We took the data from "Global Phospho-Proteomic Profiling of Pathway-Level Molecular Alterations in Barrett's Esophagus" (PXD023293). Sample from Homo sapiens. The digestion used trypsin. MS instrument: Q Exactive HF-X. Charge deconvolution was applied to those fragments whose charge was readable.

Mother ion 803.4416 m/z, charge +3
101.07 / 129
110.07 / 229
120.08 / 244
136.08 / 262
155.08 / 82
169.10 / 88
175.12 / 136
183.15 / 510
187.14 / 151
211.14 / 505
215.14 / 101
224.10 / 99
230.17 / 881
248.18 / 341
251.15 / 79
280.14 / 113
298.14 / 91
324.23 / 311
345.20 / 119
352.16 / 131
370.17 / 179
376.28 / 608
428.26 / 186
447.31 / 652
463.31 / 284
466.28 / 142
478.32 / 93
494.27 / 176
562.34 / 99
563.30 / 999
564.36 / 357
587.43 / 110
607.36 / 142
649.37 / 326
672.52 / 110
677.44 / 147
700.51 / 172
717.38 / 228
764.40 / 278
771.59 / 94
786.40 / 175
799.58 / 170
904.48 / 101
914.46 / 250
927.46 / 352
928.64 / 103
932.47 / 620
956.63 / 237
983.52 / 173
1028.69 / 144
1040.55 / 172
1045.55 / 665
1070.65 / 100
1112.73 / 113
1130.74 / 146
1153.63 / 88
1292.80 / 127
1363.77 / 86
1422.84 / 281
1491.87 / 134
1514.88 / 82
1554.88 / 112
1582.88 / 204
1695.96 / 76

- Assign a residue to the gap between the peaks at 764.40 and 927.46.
  Gap of 163.06 observed, consistent with residue mass 163.06 for tyrosine (Y).

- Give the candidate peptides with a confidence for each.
  (tmt)-DFAPGSQLPILLYDSDAK(tmt)
Posterior probability: 0.99

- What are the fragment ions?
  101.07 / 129 immonium Q
110.07 / 229 ?
120.08 / 244 immonium F
136.08 / 262 immonium Y
155.08 / 82 int PG
169.10 / 88 int AP
175.12 / 136 ?
183.15 / 510 int LP-CO
187.14 / 151 ?
211.14 / 505 int LP
215.14 / 101 ?
224.10 / 99 ?
230.17 / 881 whole tag
248.18 / 341 ?
251.15 / 79 ?
280.14 / 113 ?
298.14 / 91 ?
324.23 / 311 int LPI
345.20 / 119 b1
352.16 / 131 ?
370.17 / 179 int PGSQ
376.28 / 608 y1
428.26 / 186 ?
447.31 / 652 y2
463.31 / 284 ?
466.28 / 142 ?
478.32 / 93 ?
494.27 / 176 ?
562.34 / 99 y3
563.30 / 999 b3
564.36 / 357 ?
587.43 / 110 ?
607.36 / 142 ?
649.37 / 326 y4
672.52 / 110 ?
677.44 / 147 ?
700.51 / 172 ?
717.38 / 228 b5
764.40 / 278 y5
771.59 / 94 ?
786.40 / 175 b6-H2O
799.58 / 170 ?
904.48 / 101 a7
914.46 / 250 b7-H2O
927.46 / 352 y6
928.64 / 103 ?
932.47 / 620 b7
956.63 / 237 ?
983.52 / 173 ?
1028.69 / 144 ?
1040.55 / 172 y7
1045.55 / 665 b8
1070.65 / 100 ?
1112.73 / 113 ?
1130.74 / 146 ?
1153.63 / 88 y8
1292.80 / 127 ?
1363.77 / 86 y10
1422.84 / 281 ?
1491.87 / 134 ?
1514.88 / 82 ?
1554.88 / 112 ?
1582.88 / 204 ?
1695.96 / 76 ?